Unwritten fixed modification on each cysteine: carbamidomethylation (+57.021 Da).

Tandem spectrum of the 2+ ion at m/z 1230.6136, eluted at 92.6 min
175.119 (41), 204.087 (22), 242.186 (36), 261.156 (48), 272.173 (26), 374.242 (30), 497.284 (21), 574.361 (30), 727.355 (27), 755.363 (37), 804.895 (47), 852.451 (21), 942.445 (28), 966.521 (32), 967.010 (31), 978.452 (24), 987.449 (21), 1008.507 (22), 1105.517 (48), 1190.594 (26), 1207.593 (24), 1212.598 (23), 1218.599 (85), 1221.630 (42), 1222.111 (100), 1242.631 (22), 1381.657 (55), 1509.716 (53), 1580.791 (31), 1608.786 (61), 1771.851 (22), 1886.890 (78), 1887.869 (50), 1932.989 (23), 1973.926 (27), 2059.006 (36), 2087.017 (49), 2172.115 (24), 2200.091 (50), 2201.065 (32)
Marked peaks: 261.156 is y2 +KN | 374.242 is y3 +L | 574.361 is y5 +SI | 852.451 is y7 +YD | 1242.631 is y10 +YQV | 2059.006 is y17 | 727.355 is b6 | 942.445 is b8 +SQ | 1105.517 is b9 +Y | 1218.599 is b10 +I | 1381.657 is b11 +Y | 1509.716 is b12 +Q | 755.363 is b12(2+) | 1608.786 is b13 +V | 804.895 is b13(2+) | 1771.851 is b14 +Y | 1886.890 is b15 +D | 1973.926 is b16 +S | 987.449 is b16(2+) | 2087.017 is b17 +I | 2200.091 is b18 +L | 978.452 is b16-H2O(2+) | 1190.594 is a10 | 1580.791 is a13 | 1221.630 is parent-H2O(2+) | 1222.111 is parent-NH3(2+) | 242.186 is internal-LK
Candidates:
1. CR(+14.02)APEVSQYIYQVYDSILKN 0.55
2. CRAPE(+14.02)VSQYIYQVYDSILKN 0.30
Positional isomers that this scan does not fully resolve.
Species: Homo sapiens; Precursor neutral mass: 2459.213 Da

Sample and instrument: Taxon: Homo sapiens. Sample conditions: material: anti-Flag immunoprecipitate from whole-cell lysate; extract: Flag affinity pull-down, SDS-PAGE gel bands. The digest was prepared with trypsin. Measured on Q Exactive HF (HCD).